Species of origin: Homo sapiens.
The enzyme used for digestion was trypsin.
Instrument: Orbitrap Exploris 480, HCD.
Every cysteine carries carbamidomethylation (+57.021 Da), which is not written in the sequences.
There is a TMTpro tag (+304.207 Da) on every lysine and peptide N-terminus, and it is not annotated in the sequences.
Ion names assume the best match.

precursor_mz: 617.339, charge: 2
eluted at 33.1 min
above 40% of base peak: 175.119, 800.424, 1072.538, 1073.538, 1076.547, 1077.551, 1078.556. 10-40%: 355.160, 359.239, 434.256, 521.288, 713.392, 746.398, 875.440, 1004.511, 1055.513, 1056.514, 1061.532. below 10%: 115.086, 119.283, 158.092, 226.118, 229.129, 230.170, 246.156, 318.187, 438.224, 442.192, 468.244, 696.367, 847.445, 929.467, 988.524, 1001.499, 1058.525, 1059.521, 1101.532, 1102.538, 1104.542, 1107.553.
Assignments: 175.119 y1; 246.156 y2; 359.239 y3; 713.392 y6; 800.424 y7; 434.256 b1; 521.288 b2; 746.398 b4; 875.440 b5; 988.524 b6; 158.092 y1-NH3; 229.129 y2-NH3; 696.367 y6-NH3; 847.445 a5; 355.160 int(PQE); 442.192 int(SPQE); 468.244 int(PQEI)
Best hit: ESPQEIAR
Conf.: 99%
Monoisotopic mass: 1232.6686 Da; Bonds covered: 6 of 7; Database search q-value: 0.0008; Source protein: Sorbitol dehydrogenase (SORD, Q00796)